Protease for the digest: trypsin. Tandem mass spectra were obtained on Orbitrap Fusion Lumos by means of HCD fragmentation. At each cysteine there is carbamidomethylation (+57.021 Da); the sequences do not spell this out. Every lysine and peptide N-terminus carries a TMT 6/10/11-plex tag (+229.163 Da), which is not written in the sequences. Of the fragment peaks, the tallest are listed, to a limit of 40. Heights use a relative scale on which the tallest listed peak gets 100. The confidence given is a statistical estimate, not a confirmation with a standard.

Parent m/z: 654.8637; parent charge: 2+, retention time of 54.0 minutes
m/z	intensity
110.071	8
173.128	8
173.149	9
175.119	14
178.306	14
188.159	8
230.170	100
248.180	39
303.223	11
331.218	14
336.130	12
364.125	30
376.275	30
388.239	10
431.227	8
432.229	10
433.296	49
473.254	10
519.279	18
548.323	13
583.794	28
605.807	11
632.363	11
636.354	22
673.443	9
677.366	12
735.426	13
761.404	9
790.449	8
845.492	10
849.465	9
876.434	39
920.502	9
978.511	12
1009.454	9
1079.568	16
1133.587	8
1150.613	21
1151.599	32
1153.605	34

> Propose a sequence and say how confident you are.
1) TGMLEDGK - 99%

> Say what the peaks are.
intact tag (230.17) | a(1) (303.22) | b(1) (331.22) | y(1) (376.28) | b(2) (388.24) | y(2) (433.30) | b(3) (519.28) | y(3) (548.32) | b(4) (632.36) | y(4) (677.37) | b(5) (761.40) | y(5) (790.45) | b(6) (876.43) | y(7) (978.51)

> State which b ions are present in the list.
b1, b2, b3, b4, b5 and b6.